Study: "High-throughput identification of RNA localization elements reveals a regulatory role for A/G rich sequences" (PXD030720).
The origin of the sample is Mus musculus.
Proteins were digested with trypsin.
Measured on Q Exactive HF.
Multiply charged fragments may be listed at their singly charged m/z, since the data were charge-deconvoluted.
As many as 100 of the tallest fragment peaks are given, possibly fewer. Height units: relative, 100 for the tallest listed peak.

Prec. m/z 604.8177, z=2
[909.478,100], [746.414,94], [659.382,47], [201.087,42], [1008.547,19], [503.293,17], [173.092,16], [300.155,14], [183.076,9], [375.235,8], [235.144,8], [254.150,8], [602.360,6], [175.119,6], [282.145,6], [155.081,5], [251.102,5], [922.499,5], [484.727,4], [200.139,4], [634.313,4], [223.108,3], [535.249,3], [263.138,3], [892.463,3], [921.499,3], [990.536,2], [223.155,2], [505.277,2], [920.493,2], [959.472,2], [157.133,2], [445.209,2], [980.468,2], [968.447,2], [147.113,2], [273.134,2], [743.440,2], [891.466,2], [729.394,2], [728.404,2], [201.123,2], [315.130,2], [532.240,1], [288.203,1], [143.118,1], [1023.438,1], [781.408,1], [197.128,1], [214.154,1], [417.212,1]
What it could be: {"EAVYSGVQSLR": "99%"}
Chemical formula: C52H85N15O18
Calculated monoisotopic mass: 1207.6197 Da
Precursor error: +0.9 ppm
Share of listed intensity explained: 86%
Bond coverage: 9 of 10
Protein match: Zinc finger CCCH-type antiviral protein 1 (Zc3hav1, Q3UPF5)
Location: 505-515
Protein's organism: Mus musculus
Fragment ions:
a2: 173.092
y1: 175.119
b2-H2O: 183.076
b2: 201.087
internal-SL: 201.123
internal-YS-CO: 223.108
internal-VY-CO: 235.144
internal-YS: 251.102
internal-VY: 263.138
b3-H2O: 282.145
y2: 288.203
b3: 300.155
y3: 375.235
b4-H2O: 445.209
y4: 503.293
b5-H2O: 532.240
y5: 602.360
y6: 659.382
y7-H2O: 728.404
y7-NH3: 729.394
y7: 746.414
y8-H2O: 891.466
y8: 909.478
y9-H2O: 990.536
y9: 1008.547